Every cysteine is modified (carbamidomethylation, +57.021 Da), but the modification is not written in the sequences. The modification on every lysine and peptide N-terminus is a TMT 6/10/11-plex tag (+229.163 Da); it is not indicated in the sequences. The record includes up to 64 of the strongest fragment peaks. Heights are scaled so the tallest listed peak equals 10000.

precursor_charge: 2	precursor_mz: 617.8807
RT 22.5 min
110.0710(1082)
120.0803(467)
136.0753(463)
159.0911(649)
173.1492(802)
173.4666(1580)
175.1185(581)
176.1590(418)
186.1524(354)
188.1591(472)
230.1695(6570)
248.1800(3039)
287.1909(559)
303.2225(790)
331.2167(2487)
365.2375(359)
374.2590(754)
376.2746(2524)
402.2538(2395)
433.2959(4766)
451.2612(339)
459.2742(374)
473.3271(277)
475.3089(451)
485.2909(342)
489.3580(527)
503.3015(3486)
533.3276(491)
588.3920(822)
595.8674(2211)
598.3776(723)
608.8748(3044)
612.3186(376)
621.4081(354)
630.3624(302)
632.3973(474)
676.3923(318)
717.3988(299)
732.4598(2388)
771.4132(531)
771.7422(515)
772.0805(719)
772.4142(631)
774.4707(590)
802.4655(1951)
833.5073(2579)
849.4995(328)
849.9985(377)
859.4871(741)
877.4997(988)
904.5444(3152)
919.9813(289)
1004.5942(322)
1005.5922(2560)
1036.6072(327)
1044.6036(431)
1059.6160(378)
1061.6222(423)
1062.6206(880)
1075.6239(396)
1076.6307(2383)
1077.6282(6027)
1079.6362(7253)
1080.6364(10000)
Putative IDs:
- TATLWGK (prob. 0.95)
Mods: only the fixed ones
Formula: C52[13C]8H97N11[15N]2O14
Calculated mass: 1233.7487 Da
Intensity explained: 43%
Bonds covered: 5 of 6
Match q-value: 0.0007
Protein: Nicotinate-nucleotide pyrophosphorylase [carboxylating] (CTHT_0014810, G0S1U1)
Location: 935-941
Species: Chaetomium thermophilum
What each peak is:
230.1695 → intact tag
433.2959 → y2
503.3015 → b3
904.5444 → y6
608.8748 → prec-H2O^2+
833.5073 → y5
376.2746 → y1
331.2167 → b1
402.2538 → b2
732.4598 → y4
802.4655 → b5
303.2225 → a1
374.2590 → a2
859.4871 → b6
598.3776 → b4-H2O
159.0911 → immonium W
774.4707 → a5
475.3089 → a3
485.2909 → b3-H2O

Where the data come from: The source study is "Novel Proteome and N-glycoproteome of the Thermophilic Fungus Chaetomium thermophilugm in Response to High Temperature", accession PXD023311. Sampled organism(s): Thermochaetoides thermophila. Sample conditions: strain: CGMCC 3.17990; material: mycelium; medium: CCM medium; time: 3 days growth; temperature: 30, 50 and 55 °C mixed in one TMT set; fraction: 8. The protease used was trypsin. How were the spectra acquired? On Q Exactive Plus, using HCD.